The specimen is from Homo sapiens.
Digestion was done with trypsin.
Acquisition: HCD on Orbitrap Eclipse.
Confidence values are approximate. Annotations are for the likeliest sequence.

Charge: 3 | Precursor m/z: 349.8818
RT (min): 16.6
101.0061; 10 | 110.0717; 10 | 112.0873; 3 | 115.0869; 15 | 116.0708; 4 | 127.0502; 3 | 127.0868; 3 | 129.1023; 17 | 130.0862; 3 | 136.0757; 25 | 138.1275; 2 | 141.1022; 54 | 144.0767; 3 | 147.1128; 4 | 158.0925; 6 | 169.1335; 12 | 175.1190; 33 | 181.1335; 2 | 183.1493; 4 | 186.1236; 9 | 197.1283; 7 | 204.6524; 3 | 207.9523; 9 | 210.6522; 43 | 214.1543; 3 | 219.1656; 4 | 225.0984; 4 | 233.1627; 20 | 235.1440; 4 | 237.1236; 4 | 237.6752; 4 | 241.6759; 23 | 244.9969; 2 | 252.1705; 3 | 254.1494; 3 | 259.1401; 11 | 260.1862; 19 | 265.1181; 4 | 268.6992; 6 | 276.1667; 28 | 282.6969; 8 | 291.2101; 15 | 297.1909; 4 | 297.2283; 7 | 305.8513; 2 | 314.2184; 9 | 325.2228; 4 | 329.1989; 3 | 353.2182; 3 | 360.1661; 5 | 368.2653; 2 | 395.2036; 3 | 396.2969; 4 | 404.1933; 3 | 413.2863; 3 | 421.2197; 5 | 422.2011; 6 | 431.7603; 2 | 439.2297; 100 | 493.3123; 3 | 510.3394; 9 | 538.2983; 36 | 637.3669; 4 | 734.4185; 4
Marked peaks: y1 at 175.1190, y2 at 276.1667, y3 at 439.2297, y4 at 538.2983, y5 at 637.3669, y6 at 734.4185, y7^2 at 431.7603, b1 at 186.1236, b2 at 314.2184, b4 at 510.3394, y1-NH3 at 158.0925, y2-NH3 at 259.1401, y3-H2O at 421.2197, y3-NH3 at 422.2011, b2-NH3 at 297.1909, b4-NH3 at 493.3123, internal-PV-CO at 169.1335, internal-PV at 197.1283, internal-YT-CO at 237.1236, internal-YT at 265.1181, internal-KPV at 325.2228, R-NH3 immonium at 112.0873, Y immonium at 136.0757
Candidate peptides: {"(+57.02)-KKPVVYTR": "fair, 65%", "K(+57.02)KPVVYTR": "speculative, 20%"}
Same sequence; the site is what is uncertain.
Species: Homo sapiens; Neutral mass: 1046.624 Da